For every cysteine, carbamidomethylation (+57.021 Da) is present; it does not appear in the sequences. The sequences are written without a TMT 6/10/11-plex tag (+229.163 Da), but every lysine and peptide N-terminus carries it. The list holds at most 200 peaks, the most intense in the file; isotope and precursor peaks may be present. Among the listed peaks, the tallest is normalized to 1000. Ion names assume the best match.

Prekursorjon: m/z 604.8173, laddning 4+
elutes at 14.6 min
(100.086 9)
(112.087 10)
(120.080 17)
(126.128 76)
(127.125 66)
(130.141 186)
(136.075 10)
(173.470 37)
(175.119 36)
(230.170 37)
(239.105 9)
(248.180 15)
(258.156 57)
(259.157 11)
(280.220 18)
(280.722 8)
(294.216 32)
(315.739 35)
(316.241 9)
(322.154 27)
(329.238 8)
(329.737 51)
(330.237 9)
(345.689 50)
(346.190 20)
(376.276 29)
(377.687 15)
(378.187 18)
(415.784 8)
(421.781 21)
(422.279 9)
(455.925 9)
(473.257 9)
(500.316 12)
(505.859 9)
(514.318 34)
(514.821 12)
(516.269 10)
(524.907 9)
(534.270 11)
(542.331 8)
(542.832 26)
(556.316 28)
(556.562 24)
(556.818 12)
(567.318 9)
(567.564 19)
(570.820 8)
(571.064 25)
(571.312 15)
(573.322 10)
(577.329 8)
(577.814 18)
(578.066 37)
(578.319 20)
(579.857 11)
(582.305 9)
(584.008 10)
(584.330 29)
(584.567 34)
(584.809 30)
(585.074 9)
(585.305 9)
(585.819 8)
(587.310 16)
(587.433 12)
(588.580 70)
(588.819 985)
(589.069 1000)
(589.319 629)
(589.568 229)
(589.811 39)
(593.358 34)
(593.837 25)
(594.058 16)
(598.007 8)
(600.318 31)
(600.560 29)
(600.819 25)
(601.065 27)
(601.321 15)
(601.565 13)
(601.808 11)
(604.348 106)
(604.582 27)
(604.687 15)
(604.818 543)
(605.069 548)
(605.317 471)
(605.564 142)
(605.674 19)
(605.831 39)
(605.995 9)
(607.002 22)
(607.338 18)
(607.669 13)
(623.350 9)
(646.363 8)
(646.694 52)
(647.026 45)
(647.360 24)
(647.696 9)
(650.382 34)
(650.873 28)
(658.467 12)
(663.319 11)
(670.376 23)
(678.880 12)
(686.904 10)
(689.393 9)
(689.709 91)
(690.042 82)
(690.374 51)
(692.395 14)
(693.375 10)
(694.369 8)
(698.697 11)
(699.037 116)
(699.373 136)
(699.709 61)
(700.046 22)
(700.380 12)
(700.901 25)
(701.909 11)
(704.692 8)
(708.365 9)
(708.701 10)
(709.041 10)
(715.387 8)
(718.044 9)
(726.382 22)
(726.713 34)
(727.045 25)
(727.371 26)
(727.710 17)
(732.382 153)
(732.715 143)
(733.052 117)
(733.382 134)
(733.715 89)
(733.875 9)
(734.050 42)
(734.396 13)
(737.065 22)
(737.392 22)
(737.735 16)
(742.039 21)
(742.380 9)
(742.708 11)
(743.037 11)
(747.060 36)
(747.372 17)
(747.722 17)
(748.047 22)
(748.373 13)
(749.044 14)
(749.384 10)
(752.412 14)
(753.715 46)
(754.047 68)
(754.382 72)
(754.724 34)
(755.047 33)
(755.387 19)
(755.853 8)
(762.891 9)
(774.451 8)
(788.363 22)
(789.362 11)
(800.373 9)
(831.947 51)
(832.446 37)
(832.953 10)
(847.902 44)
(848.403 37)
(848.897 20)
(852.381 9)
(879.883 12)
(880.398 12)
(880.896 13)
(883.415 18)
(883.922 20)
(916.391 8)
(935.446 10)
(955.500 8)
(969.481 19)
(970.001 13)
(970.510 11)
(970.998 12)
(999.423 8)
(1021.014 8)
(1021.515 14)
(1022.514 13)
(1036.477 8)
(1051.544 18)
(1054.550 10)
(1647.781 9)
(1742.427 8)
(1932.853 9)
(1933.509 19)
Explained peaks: 112.09 [imm. R-NH3] | 120.08 [imm. F] | 126.13 [reporter] | 127.13 [reporter] | 130.14 [reporter] | 175.12 [y1] | 230.17 [intact tag] | 258.16 [y2-CH4SO] | 259.16 [y2-CH4SO iso1] | 294.22 [b1²⁺] | 322.15 [y2] | 329.74 [b2²⁺] | 330.24 [b2²⁺ iso1] | 345.69 [y5-CH4SO²⁺] | 346.19 [y5-CH4SO²⁺ iso1] | 377.69 [y5²⁺] | 421.78 [b4²⁺] | 422.28 [b4²⁺ iso1] | 514.32 [b6²⁺] | 514.82 [b6²⁺ iso1] | 534.27 [y4-CH4SO] | 542.83 [b7²⁺] | 587.43 [b1] | 588.82 [precursor-CH4SO⁴⁺] | 589.07 [precursor-CH4SO⁴⁺ iso1] | 589.32 [precursor-CH4SO⁴⁺ iso2] | 589.57 [precursor-CH4SO⁴⁺ iso3] | 593.36 [b8²⁺] | 600.32 [precursor-H2O⁴⁺] | 600.56 [precursor-NH3⁴⁺] | 604.82 [precursor⁴⁺] | 605.07 [precursor⁴⁺ iso1] | 605.32 [precursor⁴⁺ iso2] | 605.56 [precursor⁴⁺ iso3] | 607.00 [b13³⁺] | 607.34 [b13³⁺ iso1] | 607.67 [b13³⁺ iso2] | 650.38 [b9²⁺] | 658.47 [b2] | 690.37 [y5-CH4SO] | 692.40 [b10-NH3²⁺] | 699.04 [b15³⁺] | 699.37 [b15³⁺ iso1] | 699.71 [b15³⁺ iso2] | 700.05 [b15³⁺ iso3] | 700.90 [b10²⁺] | 748.05 [b16³⁺] | 831.95 [b12²⁺] | 832.45 [b12²⁺ iso1] | 832.95 [b12²⁺ iso2] | 847.90 [y15-CH4SO²⁺] | 848.40 [y15-CH4SO²⁺ iso1] | 848.90 [y15-CH4SO²⁺ iso2] | 852.38 [y6-NH3] | 879.88 [y15²⁺] | 999.42 [y7-NH3]
Top candidate: KAPSGQGTNTFDRFEM[Oxidation]R, 99%
Modified residues: oxidation on M16
Error: +1.2 ppm
From protein: Small ribosomal subunit protein uS10 domain-containing protein (CHLRE_16g660150v5, A0A2K3CTK0)
Species: Chlamydomonas reinhardtii
Observed mass: 2415.240 Da
Residues whose order the peaks leave open: P3-S4, G5-Q6, F11-D12, F14-E15

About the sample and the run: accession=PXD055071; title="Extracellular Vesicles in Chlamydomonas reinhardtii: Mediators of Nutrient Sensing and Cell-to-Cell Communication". Organism(s): Chlamydomonas reinhardtii. Digestion protease: trypsin. Measured on Orbitrap Fusion (HCD).